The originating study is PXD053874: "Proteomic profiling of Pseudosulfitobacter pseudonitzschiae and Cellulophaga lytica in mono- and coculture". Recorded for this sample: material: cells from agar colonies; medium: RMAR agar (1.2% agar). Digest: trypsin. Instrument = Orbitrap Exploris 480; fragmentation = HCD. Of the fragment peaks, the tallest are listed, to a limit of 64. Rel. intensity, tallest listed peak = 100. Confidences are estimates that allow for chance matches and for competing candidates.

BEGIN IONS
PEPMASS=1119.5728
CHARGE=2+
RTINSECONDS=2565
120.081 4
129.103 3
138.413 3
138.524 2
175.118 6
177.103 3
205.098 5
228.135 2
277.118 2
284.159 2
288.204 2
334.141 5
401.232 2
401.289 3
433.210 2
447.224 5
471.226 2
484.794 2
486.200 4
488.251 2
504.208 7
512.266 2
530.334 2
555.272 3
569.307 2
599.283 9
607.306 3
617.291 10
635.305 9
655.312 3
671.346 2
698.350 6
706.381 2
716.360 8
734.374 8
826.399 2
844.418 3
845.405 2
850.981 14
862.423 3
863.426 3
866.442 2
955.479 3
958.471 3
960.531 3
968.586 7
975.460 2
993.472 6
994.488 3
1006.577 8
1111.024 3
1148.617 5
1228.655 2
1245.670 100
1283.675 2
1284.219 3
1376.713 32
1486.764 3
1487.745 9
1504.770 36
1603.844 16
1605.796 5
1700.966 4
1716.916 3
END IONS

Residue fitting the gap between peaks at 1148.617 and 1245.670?
Gap of 97.053 observed, consistent with residue mass 97.053 for proline (P).

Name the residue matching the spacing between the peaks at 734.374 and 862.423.
The gap amounts to 128.049; the matching residue is glutamine (Q) at residue mass 128.059.

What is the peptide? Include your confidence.
GFESTLVQMPSTTSEIELLR
Assignment confidence: firm

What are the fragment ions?
120.08 [immonium F], 175.12 [y1], 177.10 [a2], 205.10 [b2], 228.14 [internal VQ], 277.12 [internal FE], 288.20 [y2], 334.14 [b3], 401.29 [y3], 504.21 [b5-18], 530.33 [y4], 607.31 [a6], 617.29 [b6-18], 635.31 [b6], 706.38 [a7], 716.36 [b7-18], 734.37 [b7], 844.42 [b8-18], 845.41 [b8-17], 862.42 [b8], 960.53 [y8], 975.46 [b9-18], 993.47 [b9], 1148.62 [y10], 1228.66 [y11-17], 1245.67 [y11], 1376.71 [y12], 1486.76 [y13-18], 1487.75 [y13-17], 1504.77 [y13], 1603.84 [y14], 1716.92 [y15]